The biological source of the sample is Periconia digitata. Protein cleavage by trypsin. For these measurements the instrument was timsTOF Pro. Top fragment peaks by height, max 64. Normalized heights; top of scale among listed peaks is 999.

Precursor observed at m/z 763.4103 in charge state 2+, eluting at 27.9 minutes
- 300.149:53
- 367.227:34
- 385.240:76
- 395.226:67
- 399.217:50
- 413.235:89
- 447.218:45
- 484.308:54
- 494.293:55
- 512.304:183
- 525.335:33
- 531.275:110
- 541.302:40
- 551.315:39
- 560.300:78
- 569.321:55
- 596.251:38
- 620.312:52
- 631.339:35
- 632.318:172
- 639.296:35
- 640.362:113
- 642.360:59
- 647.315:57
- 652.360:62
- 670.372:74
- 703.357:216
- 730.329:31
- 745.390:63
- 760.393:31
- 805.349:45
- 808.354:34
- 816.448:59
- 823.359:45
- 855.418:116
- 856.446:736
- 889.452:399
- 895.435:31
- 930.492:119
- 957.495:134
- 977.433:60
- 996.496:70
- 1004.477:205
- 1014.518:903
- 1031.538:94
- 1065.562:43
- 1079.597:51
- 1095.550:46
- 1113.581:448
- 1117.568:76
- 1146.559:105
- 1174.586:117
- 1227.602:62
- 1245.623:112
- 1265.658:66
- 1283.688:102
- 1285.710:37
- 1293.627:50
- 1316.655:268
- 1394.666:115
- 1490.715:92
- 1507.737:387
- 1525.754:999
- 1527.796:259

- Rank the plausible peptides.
  #1 EIGLVGTPQAINDAK, confident

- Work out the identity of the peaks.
  y(4)+ (447.218) | y(5)+ +I (560.300) | y(6)+ +A (631.339) | y(8)+ +PQ (856.446) | y(9)+ +T (957.495) | y(10)+ +G (1014.518) | y(11)+ +V (1113.581) | y(13)+ +GL (1283.688) | b(3)+ +EIG (300.149) | b(4)+ +L (413.235) | b(5)+ +V (512.304) | b(6)+ +G (569.321) | b(7)+ +T (670.372) | b(11)+ (1079.597) | y(10)-H2O+ (996.496) | y(13)-H2O+ (1265.658) | b(4)-H2O+ (395.226) | b(5)-H2O+ (494.293) | b(6)-H2O+ (551.315) | b(7)-H2O+ (652.360) | a(4)+ (385.240) | a(5)+ (484.308)

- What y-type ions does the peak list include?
  y4, y5, y6, y8, y9, y10, y11 and y13.

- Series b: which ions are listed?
  b3, b4, b5, b6, b7 and b11.